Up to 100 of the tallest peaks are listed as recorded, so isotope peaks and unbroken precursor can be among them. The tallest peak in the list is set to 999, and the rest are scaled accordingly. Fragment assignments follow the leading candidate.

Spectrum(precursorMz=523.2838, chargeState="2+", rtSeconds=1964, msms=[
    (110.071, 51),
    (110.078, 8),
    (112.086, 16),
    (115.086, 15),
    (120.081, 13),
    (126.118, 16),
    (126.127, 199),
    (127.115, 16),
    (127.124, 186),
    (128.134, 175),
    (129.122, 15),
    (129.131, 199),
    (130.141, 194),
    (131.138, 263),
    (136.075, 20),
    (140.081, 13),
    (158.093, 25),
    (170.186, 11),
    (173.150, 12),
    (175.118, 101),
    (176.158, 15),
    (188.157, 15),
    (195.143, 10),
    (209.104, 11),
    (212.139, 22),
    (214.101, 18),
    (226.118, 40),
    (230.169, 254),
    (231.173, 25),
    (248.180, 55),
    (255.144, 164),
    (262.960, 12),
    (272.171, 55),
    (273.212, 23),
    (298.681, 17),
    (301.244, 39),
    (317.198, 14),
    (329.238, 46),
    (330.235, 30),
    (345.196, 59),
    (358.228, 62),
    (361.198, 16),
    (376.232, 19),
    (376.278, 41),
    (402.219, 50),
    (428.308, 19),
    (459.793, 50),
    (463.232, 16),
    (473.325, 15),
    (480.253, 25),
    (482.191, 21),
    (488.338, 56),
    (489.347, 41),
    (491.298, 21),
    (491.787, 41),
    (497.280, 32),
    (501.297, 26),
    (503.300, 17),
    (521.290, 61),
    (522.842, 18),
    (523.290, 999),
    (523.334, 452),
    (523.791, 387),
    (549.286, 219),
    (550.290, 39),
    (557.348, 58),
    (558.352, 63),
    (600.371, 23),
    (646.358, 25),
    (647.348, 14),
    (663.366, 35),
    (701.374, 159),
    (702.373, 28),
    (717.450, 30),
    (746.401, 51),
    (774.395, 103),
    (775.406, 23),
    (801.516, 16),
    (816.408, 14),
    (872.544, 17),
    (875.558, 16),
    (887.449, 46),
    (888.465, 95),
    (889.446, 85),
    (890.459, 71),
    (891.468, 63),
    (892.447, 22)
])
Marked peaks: 175.118 -> y1 +R, 272.171 -> y2 +P, 497.280 -> y4 +PQ, 701.374 -> y6 +GF, 345.196 -> b1 +[TMT6plex]-D, 402.219 -> b2 +G, 549.286 -> b3 +F, 774.395 -> b5 +PQ, 158.093 -> y1-NH3, 255.144 -> y2-NH3, 480.253 -> y4-NH3, 317.198 -> a1, 521.290 -> a3, 746.401 -> a5, 112.086 -> imm. R-NH3, 120.081 -> imm. F, 230.169 -> whole tag, 126.118 -> reporter, 126.127 -> reporter, 127.124 -> reporter, 128.134 -> reporter, 129.131 -> reporter, 130.141 -> reporter, 131.138 -> reporter, 231.173 -> whole tag M+1, 550.290 -> b3 M+1, 702.373 -> y6 M+1, 775.406 -> b5 M+1
Top hit: [TMT6plex]-DGFPQPR - 90%
Formula: C44[13C]4H73N12[15N]O13
Calculated monoisotopic mass: 1044.5555 Da
Error: -2.4 ppm
Matched intensity: 44%
Backbone bonds with an ion: 5 of 6
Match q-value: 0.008
Precursor neutral mass: 1044.553 Da

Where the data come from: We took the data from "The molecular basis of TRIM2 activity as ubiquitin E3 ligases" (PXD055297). The study's record names Homo sapiens and Mus musculus. Sample conditions: method: TMT isobaric labelling, high pH reversed-phase fractionation, nanoLC-MS/MS DDA; fraction: fraction 7. Peptides were generated by digestion with trypsin. The technique used to fragment the peptides was HCD.